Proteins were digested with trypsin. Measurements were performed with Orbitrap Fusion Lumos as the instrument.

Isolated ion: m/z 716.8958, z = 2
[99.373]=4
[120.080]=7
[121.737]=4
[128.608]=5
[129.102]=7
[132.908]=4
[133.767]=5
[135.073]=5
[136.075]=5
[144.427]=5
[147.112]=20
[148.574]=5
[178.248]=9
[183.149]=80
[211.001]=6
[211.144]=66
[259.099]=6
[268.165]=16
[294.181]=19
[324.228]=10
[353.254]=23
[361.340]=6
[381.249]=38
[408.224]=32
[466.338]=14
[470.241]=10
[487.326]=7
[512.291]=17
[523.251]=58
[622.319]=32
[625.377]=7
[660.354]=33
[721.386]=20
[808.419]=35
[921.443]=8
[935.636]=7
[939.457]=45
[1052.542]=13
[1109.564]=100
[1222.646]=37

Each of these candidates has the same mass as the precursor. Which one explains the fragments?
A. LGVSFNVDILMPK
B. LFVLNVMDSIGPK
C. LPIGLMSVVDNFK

C fits best. Matched b and y ions: 2 for A, 2 for B and 16 for C.

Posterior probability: 99%
Ions assigned: 147.112 y1; 294.181 y2; 408.224 y3; 523.251 y4; 622.319 y5; 721.386 y6; 808.419 y7; 939.457 y8; 1052.542 y9; 1109.564 y10; 1222.646 y11; 660.354 y12^2; 211.144 b2; 324.228 b3; 381.249 b4; 625.377 b6; 129.102 y1-H2O; 921.443 y8-H2O; 183.149 a2; 353.254 a4; 268.165 internal PIG; 512.291 internal PIGLM; 120.080 immonium F